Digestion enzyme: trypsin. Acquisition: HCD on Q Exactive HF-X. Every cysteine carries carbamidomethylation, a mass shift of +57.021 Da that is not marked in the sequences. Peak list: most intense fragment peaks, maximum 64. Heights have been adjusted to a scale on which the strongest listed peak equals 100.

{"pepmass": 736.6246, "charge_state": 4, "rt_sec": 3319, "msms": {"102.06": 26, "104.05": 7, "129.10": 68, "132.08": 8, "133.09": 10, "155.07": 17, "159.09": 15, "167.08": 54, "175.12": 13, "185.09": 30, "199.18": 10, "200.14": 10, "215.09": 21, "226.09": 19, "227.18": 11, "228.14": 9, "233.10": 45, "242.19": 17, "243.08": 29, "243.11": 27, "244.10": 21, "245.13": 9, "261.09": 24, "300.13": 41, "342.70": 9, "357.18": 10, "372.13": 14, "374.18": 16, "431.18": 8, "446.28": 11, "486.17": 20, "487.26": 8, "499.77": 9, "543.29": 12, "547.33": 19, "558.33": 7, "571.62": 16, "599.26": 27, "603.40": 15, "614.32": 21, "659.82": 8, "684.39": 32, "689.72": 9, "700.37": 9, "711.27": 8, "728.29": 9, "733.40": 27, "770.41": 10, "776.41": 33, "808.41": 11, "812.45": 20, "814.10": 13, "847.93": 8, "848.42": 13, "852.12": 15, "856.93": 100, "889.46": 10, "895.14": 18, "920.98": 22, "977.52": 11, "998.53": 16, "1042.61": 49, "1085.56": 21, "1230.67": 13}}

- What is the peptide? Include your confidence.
  EMENLEMLLKPSESNLSWQHTSALR (secure)

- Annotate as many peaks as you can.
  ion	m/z
y15²⁺	856.93
int(PS-H2O)	167.08
a2	233.10
y20³⁺	776.41
y6	684.39
int(PS)	185.09
b2-H2O	243.08
y19³⁺	733.40
b5-H2O	599.26
a1	102.06
b2	261.09
y16²⁺	920.98
y9	1085.56
int(EN)	244.10
y16³⁺	614.32
b4-H2O	486.17
y7	812.45
y5	547.33
int(EN-H2O)	226.09
y23³⁺	895.14
int(LK)	242.19
int(LEM)	374.18
y8	998.53
y15³⁺	571.62
imm(W)	159.09
y22³⁺	852.12
b3-H2O	372.13
y1	175.12
y21³⁺	814.10
y15-NH3²⁺	848.42
y9²⁺	543.29
y4	446.28
int(LL)	227.18
y17²⁺	977.52
y14²⁺	808.41
int(LL-CO)	199.18
int(NL-CO)	200.14
int(ENL)	357.18
y18³⁺	689.72
int(NL)	228.14
y12²⁺	700.37
y6²⁺	342.70
y8²⁺	499.77
int(ML)	245.13
int(LEML)	487.26
y15-H2O²⁺	847.93
imm(M)	104.05